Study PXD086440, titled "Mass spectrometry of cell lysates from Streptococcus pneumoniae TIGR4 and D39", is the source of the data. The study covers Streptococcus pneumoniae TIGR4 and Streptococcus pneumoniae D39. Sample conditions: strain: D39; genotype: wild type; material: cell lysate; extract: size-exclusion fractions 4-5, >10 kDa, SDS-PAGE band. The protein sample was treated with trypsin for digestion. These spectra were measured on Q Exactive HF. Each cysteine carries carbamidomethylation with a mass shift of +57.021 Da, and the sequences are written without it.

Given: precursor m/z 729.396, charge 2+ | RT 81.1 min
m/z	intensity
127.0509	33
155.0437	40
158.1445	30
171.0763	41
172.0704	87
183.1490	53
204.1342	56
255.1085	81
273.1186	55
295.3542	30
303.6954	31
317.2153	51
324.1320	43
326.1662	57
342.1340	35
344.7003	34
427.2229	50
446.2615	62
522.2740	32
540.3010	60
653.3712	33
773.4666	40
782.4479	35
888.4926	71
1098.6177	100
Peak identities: 204.1342 y2+, 317.2153 y3+, 446.2615 y4+, 773.4666 y7+, 888.4926 y8+, 1098.6177 y10+, 172.0704 b2+, 273.1186 b3+, 155.0437 b2-NH3+, 255.1085 b3-H2O+, 342.1340 b4-H2O+, 326.1662 int PLD, 540.3010 int PLDTL
Match: GNTSPLDTLIELGK [low]; else GNTSPLDTIIELGK [low]
I/L variants: identical fragment masses.